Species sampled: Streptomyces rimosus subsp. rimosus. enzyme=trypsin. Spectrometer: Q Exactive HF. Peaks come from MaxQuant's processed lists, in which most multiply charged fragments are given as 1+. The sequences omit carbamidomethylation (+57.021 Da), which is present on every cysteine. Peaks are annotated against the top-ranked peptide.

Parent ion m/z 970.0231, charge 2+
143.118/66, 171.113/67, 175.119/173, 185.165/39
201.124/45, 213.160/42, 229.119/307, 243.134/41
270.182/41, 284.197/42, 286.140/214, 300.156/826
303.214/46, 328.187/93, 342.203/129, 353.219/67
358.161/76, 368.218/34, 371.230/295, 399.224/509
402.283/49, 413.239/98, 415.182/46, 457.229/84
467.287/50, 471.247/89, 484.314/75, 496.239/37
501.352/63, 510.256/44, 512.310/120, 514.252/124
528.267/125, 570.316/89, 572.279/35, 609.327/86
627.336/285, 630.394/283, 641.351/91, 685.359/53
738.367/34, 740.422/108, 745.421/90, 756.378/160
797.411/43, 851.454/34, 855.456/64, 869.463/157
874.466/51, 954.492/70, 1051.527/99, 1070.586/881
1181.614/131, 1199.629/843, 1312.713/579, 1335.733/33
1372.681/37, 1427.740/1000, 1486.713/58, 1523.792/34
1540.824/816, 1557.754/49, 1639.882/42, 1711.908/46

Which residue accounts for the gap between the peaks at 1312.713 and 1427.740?
The match is aspartate (D): gap 115.027, residue mass 115.027.

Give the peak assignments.
175.119,y1 +R
303.214,y2 +K
402.283,y3 +V
501.352,y4 +V
630.394,y5 +E
745.421,y6 +D
874.466,y7 +E
1070.586,y9 +VP
1199.629,y10 +E
1312.713,y11 +L
1427.740,y12 +D
1540.824,y13 +L
1639.882,y14 +V
229.119,b2 +LD
300.156,b3 +A
399.224,b4 +V
512.310,b5 +L
627.336,b6 +D
740.422,b7 +L
869.463,b8 +E
954.492,y8-NH3
1181.614,y10-H2O
1523.792,y13-NH3
609.327,b6-H2O
851.454,b8-H2O
201.124,a2
371.230,a4
484.314,a5
143.118,int AV-CO
171.113,int AV
185.165,int VL-CO
213.160,int VL
243.134,int LE
284.197,int AVL
286.140,int DAV
328.187,int VLD
342.203,int LDL
358.161,int DLE
457.229,int DLEV
471.247,int LDLE

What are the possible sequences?
1. LDAVLDLEVPEDEVVKR [0.99]